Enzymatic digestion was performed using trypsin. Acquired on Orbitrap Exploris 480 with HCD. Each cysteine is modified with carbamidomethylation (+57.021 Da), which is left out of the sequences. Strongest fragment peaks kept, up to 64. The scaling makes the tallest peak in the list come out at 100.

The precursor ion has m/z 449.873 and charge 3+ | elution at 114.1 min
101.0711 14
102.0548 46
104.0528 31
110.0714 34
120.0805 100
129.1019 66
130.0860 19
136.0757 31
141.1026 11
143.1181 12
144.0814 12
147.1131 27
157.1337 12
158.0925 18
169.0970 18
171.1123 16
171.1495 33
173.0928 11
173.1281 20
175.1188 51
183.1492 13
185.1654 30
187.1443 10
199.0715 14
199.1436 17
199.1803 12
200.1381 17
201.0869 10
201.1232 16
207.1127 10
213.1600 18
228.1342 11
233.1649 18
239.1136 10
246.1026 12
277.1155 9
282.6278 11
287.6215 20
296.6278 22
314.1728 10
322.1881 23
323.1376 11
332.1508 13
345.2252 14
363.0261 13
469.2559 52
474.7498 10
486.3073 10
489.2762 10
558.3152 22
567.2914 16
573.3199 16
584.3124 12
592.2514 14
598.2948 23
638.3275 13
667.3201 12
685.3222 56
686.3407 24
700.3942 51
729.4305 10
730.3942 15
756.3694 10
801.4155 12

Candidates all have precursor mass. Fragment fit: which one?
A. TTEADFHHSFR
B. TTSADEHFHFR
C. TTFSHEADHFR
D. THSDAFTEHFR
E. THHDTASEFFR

THHDTASEFFR, option E. b and y ions matched in the spectrum: 3 for A, 2 for B, 2 for C, 3 for D and 11 for E.

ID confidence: 99%
What each peak is: imm(E) = 102.05; imm(H) = 110.07; imm(F) = 120.08; y1-NH3 = 158.09; y1 = 175.12; b2 = 239.11; b4^2 = 246.10; b5-H2O^2 = 287.62; b5^2 = 296.63; y2 = 322.19; b6-H2O^2 = 323.14; b6^2 = 332.15; y3 = 469.26; b5 = 592.25; y4 = 598.29; y5-H2O = 667.32; y5 = 685.32; y6 = 756.37